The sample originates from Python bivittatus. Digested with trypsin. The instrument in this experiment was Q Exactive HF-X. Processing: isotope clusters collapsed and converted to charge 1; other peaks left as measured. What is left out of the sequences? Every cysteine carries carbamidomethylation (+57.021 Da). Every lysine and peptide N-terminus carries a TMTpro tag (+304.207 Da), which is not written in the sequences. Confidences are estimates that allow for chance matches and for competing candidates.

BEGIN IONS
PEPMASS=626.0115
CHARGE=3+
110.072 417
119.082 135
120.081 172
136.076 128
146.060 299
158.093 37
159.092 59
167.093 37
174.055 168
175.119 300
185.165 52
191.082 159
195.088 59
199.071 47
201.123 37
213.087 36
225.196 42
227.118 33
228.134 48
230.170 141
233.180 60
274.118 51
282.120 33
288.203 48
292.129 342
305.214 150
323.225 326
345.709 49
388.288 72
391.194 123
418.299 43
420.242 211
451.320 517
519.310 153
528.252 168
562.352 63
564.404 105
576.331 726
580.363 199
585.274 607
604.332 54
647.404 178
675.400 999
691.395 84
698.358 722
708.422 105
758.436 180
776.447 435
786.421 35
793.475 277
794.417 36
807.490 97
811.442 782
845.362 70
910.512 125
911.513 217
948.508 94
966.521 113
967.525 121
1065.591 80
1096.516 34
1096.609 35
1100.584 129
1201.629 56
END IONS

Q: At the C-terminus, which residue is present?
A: R = arginine.

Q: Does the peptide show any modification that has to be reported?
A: Yes. Modification(s): oxidation to kynurenine on W6.

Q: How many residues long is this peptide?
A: The peptide has 14 residues.

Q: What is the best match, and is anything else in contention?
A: DVGVTW[+3.9949]VILGHSER, good

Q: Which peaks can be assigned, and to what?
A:
m/z 110.072: imm(H)
m/z 158.093: y1-NH3
m/z 159.092: imm(W)
m/z 167.093: int(GH-CO)
m/z 175.119: y1
m/z 195.088: int(GH)
m/z 201.123: int(VT)
m/z 274.118: int(TW[+3.9949]-H2O)
m/z 282.120: int(GHS)
m/z 292.129: int(TW[+3.9949])
m/z 305.214: cleaved tag
m/z 391.194: y3
m/z 420.242: b1
m/z 519.310: b2
m/z 528.252: y4
m/z 576.331: b3
m/z 585.274: y5
m/z 647.404: a4
m/z 675.400: b4
m/z 698.358: y6
m/z 758.436: b5-H2O
m/z 776.447: b5
m/z 794.417: y7-NH3
m/z 811.442: y7
m/z 910.512: y8
m/z 948.508: b6-H2O
m/z 966.521: b6
m/z 967.525: b6 isotope
m/z 1065.591: b7
m/z 1100.584: y9
m/z 1201.629: y10

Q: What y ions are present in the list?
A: y1, y3, y4, y5, y6, y7, y8, y9 and y10.

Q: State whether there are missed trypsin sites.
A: No.

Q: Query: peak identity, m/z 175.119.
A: Peak m/z 175.119 -> y1: the last residue (R), charge 1+.